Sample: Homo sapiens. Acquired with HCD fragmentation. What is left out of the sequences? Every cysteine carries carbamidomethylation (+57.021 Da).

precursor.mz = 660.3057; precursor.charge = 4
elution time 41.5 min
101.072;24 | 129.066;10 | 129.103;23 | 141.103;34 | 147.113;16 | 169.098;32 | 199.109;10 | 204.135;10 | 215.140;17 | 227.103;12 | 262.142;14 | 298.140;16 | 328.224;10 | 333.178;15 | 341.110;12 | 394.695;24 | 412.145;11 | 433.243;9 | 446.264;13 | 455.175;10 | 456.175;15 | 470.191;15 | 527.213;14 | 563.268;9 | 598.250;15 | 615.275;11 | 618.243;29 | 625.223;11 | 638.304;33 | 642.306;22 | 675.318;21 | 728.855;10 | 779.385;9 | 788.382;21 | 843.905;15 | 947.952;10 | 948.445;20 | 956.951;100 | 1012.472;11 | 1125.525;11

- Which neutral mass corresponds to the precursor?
  M = (m/z − 1.00728) × 4 = 2637.194 Da.

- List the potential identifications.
  PAEGDGAQPEETPRDGDKPEETQGK
How sure: 99%

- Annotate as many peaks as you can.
  101.072 = Imm-Q; 129.066 = internal GA; 129.103 = y1-H2O+; 141.103 = a2+; 147.113 = y1+; 169.098 = b2+; 199.109 = internal TP; 204.135 = y2+; 227.103 = internal PE; 298.140 = b3+; 394.695 = y7++; 433.243 = y4+; 470.191 = b5+; 527.213 = b6+; 598.250 = b7+; 638.304 = y17+++; 728.855 = y13++; 779.385 = y14++; 788.382 = y7+; 843.905 = y15++; 947.952 = y17-H2O++; 948.445 = y17-NH3++; 956.951 = y17++; 1012.472 = y18-NH3++

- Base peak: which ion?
  The ion observed at m/z 956.951 is y17++. It represents the last 17 residues (PEETPRDGDKPEETQGK), charge 2+.